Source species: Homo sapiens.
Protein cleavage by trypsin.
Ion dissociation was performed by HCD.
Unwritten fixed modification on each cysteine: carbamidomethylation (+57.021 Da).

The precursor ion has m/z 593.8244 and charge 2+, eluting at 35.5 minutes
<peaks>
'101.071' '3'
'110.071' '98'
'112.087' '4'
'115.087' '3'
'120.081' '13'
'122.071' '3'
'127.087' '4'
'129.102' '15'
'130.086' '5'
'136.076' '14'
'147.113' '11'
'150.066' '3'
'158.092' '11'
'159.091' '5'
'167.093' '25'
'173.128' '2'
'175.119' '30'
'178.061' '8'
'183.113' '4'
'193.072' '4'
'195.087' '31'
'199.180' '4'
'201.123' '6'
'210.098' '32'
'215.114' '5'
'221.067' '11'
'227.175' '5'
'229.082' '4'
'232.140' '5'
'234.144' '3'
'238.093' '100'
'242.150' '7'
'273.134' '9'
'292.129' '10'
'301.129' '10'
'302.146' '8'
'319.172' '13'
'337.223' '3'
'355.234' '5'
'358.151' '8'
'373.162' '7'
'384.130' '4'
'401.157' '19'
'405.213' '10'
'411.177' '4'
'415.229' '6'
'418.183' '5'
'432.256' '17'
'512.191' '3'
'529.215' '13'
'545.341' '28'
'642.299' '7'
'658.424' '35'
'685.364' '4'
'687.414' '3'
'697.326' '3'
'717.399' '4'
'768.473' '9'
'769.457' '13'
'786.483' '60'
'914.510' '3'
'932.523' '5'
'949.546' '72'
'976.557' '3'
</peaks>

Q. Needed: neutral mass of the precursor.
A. 1185.634 Da; that is (m/z − 1.00728) times 2.

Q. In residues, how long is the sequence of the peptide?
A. Its length is 10 residues.

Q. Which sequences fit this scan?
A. (+43.01)-GHYQLLLSGR 0.99

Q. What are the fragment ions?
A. y1 (175.12), y2 (232.14), y3 (319.17), y4 (432.26), y5 (545.34), y6 (658.42), y7 (786.48), y8 (949.55), b2 (238.09), b3 (401.16), b4 (529.22), b5 (642.30), y1-NH3 (158.09), y2-NH3 (215.11), y3-NH3 (302.15), y4-NH3 (415.23), y7-H2O (768.47), y7-NH3 (769.46), y8-NH3 (932.52), b4-NH3 (512.19), a2 (210.10), a3 (373.16), int(LS-CO) (173.13), int(LS-H2O) (183.11), int(LL-CO) (199.18), int(LS) (201.12), int(LL) (227.18), int(QL) (242.15), int(HY-CO) (273.13), int(YQ) (292.13), int(HY) (301.13), int(QLL) (355.23), int(YQL) (405.21), imm Q (101.07), imm H (110.07), imm R-NH3 (112.09), imm Y (136.08)

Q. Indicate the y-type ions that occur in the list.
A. y1, y2, y3, y4, y5, y6, y7 and y8.

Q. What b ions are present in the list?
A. b2, b3, b4 and b5.

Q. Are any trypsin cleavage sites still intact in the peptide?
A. None present.

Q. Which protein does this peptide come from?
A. E3 ubiquitin-protein ligase MYCBP2 (MYCBP2, O75592), residues 62 to 71.